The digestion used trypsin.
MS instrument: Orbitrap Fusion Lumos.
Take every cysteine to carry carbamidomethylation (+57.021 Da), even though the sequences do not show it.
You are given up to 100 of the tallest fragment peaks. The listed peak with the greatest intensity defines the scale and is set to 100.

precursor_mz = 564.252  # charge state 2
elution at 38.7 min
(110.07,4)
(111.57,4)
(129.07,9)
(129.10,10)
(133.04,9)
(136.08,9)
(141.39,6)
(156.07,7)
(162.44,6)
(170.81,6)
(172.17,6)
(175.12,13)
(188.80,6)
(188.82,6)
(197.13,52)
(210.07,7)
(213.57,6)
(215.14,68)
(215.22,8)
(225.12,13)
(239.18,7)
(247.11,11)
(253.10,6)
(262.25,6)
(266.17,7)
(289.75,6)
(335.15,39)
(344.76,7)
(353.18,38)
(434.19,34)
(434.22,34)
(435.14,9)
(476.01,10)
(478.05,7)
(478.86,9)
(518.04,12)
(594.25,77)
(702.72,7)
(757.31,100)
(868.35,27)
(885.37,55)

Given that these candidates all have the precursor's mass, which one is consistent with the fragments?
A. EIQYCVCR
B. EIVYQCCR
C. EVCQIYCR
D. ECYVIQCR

A fits best.

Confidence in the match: 99%
Peak identities:
y5	757.31
y4	594.25
a2	215.14
y6	885.37
y2	335.15
b3-H2O	353.18
y3	434.22
y6-NH3	868.35
b2-H2O	225.12
y1	175.12
Imm-C(cam)	133.04
Imm-Y	136.08